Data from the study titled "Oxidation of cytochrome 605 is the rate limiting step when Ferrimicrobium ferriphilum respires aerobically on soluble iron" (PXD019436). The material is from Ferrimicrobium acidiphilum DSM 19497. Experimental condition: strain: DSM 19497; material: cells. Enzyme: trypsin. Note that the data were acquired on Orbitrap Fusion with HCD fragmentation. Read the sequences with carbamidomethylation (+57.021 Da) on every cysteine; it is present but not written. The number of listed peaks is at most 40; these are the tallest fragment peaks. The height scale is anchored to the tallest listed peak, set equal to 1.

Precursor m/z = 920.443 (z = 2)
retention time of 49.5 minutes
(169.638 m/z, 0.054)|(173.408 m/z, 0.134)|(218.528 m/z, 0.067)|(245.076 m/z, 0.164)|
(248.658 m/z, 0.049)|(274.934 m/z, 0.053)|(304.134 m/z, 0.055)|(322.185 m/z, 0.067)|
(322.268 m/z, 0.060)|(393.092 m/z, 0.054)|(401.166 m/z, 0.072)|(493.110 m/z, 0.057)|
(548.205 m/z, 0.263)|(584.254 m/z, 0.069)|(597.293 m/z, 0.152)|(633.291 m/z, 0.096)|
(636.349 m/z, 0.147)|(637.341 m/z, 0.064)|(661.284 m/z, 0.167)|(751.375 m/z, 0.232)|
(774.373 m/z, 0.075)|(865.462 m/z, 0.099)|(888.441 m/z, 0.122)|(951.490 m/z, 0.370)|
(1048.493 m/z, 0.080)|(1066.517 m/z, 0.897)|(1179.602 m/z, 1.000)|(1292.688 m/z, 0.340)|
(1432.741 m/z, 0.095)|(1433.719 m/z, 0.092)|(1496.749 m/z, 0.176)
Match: DEVGM[Oxidation]IIDSLDSNIFR
Match probability: 0.99
PTMs: oxidation on M5; Molecular formula: C78H126N20O29S; Theoretical neutral mass: 1838.8720 Da; Explained intensity: 84%; Species: Ferrimicrobium acidiphilum; Residues the ladder does not order: D1-E2, S9-L10, S12-I14, F15-R16
Ions assigned: 245.08 b2, 304.13 VGM[Oxidation] internal, 322.19 y2, 401.17 b4, 548.21 b5, 597.29 b6-CH4SO, 633.29 a6, 636.35 y5, 661.28 b6, 751.38 y6, 774.37 b7, 888.44 precursor-CH4SO^2+, 951.49 y8, 1048.49 y9-H2O, 1066.52 y9, 1179.60 y10, 1292.69 y11, 1432.74 y13-CH4SO, 1496.75 y13